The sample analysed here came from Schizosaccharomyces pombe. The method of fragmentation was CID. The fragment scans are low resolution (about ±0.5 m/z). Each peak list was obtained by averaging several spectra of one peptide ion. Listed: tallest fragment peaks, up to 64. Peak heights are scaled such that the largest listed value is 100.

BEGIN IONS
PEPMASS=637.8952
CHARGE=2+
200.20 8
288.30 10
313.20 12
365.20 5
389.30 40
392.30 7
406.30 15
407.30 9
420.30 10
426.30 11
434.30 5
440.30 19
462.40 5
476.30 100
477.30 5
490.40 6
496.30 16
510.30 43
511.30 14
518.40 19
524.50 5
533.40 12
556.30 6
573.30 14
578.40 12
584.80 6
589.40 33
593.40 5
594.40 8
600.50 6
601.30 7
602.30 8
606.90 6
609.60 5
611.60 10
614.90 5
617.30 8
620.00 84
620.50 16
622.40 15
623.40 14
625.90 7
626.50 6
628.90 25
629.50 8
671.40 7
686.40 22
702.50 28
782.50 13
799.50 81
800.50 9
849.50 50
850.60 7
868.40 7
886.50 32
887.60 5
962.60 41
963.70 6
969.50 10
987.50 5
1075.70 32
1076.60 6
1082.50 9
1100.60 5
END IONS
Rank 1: AQILFLLSTLR, very strong
Formula: C60H103N15O15 | Monoisotopic mass: 1273.7758 Da | Organism: Schizosaccharomyces pombe
Peak identities: 288.30 y2, 389.30 y3, 476.30 y4, 589.40 y5, 702.50 y6, 849.50 y7, 962.60 y8, 1075.70 y9, 602.30 y10++, 200.20 b2, 313.20 b3, 426.30 b4, 573.30 b5, 686.40 b6, 799.50 b7, 886.50 b8, 987.50 b9, 1100.60 b10, 593.40 y10-H2O++, 556.30 b5-NH3, 782.50 b7-NH3, 969.50 b9-H2O, 628.90 p-H2O++, 477.30 y4 iso1, 800.50 b7 iso1, 850.60 y7 iso1, 887.60 b8 iso1, 963.70 y8 iso1, 1076.60 y9 iso1